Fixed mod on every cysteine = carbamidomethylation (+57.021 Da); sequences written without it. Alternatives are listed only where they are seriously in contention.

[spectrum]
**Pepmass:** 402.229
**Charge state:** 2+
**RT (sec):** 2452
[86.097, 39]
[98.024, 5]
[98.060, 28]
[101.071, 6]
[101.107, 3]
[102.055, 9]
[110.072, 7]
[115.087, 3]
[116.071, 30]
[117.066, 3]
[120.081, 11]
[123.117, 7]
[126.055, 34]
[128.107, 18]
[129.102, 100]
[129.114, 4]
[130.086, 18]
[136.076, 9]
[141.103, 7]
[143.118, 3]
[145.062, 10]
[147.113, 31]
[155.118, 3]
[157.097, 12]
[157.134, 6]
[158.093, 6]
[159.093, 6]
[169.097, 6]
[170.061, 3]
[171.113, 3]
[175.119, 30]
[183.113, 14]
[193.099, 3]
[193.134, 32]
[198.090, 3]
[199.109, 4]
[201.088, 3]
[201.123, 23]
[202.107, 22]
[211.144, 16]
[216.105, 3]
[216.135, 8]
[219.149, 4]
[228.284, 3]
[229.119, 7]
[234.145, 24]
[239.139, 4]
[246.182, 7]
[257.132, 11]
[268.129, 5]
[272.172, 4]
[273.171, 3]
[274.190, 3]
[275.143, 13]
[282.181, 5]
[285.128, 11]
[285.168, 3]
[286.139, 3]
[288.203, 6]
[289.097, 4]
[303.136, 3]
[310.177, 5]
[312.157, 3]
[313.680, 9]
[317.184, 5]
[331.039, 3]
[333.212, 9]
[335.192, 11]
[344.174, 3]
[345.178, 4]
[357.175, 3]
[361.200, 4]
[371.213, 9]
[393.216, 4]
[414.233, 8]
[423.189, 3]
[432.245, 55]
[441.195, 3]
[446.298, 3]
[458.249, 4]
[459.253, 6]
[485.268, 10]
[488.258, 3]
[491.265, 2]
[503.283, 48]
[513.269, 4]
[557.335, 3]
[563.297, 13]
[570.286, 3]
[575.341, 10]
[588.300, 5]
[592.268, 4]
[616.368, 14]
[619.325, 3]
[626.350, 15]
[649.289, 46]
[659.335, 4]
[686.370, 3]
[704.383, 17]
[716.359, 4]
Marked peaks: immonium L/I = 86.097; immonium K = 101.107; immonium E = 102.055; y1-H2O = 129.102; y1-NH3 = 130.086; y1 = 147.113; a2 = 201.123; b2 = 229.119; y2 = 246.182; y3 = 333.212; y4 = 446.298; y5-H2O = 557.335; y5 = 575.341; y6-H2O = 686.370; y6 = 704.383
Rank 1: VEELSVK
Est. probability: 99%
Could also be: n/a
PTMs: none | Chemical formula: C35H62N8O13 | Theoretical neutral mass: 802.4436 Da | Precursor neutral mass: 802.443 Da

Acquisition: Source organism: Bombyx mori. For digestion, trypsin was used. The measurements used Orbitrap Exploris 480 as the mass spectrometer and HCD for fragmentation.